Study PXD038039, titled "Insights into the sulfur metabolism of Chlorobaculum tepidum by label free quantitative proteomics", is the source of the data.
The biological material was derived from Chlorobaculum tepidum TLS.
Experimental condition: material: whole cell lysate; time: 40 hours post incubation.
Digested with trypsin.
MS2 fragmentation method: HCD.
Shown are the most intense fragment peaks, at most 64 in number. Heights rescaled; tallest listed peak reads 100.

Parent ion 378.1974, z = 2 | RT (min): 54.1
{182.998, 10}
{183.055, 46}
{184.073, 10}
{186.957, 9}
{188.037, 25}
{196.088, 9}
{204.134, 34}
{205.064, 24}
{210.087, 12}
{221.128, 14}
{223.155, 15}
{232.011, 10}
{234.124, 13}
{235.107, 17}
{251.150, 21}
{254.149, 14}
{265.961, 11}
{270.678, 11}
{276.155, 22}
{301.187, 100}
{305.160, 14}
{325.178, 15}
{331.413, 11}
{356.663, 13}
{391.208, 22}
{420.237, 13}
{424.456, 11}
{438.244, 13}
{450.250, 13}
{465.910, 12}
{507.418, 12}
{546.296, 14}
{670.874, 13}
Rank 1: GM[+15.9949]LHPGK
Confidence in the match: 98%
PTMs: oxidation on M2 | Calculated monoisotopic mass: 754.3796 Da | Matched intensity: 36% | Bond coverage: 4 of 6 | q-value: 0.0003 | Protein: Peroxiredoxin (CT1747, Q8KBN8) | Location: 107-113 | Organism: Chlorobaculum tepidum | Measured neutral mass: 754.380 Da
Peak identities: y3 301.187, y2 204.134, b2 205.064, b4-CH4SO 391.208, b3-CH4SO 254.149, y4-H2O 420.237, y4 438.244